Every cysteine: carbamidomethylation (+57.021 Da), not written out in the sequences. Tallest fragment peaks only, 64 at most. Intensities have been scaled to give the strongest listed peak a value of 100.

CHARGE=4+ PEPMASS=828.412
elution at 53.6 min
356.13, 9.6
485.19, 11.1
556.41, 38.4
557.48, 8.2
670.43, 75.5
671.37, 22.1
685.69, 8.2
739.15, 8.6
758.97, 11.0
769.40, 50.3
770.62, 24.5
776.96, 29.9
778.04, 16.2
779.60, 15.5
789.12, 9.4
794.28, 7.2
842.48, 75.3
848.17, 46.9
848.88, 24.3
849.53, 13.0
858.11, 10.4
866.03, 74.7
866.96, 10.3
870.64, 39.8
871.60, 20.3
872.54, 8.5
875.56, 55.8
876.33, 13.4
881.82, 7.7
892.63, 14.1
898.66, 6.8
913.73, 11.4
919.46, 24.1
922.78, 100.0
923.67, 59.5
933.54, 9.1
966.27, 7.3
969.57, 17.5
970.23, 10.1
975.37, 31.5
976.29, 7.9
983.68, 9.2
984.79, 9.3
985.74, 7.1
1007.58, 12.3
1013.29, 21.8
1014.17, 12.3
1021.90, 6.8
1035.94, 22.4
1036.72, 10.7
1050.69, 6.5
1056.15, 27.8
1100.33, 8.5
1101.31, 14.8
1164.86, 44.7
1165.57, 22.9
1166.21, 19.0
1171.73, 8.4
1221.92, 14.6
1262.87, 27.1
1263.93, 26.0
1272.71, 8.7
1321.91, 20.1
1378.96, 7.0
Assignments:
922.78 b15++
670.43 y6
866.03 b14++
769.40 y7
1164.86 b19++
870.64 y8
556.41 y5
975.37 b25+++
776.96 b19+++
1262.87 b21-H2O++
848.88 y15++
919.46 b23+++
1035.94 y18++ or b17++
671.37 y6 iso1
871.60 y8 iso1
758.97 b12++
983.68 y9
1100.33 b18++
557.48 y5 iso1
1021.90 y26+++
Proposed sequence: TM(+15.99)QIQHEAREEFVDLPEEELTVNPALQK, probability 0.99
Modifications: oxidation on M2 | Formula: C143H228N38O50S | Monoisotopic mass: 3309.6187 Da | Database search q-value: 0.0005 | Observed mass: 3309.619 Da

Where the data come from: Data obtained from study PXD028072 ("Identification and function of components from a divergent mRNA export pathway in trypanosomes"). Taxonomy: Trypanosoma cruzi Dm28c. Experimental condition: strain: Dm28c; genotype: wild type. Peptides were generated by digestion with trypsin. Instrument = LTQ Orbitrap XL ETD. Expect fragment mass errors of up to 0.5 m/z.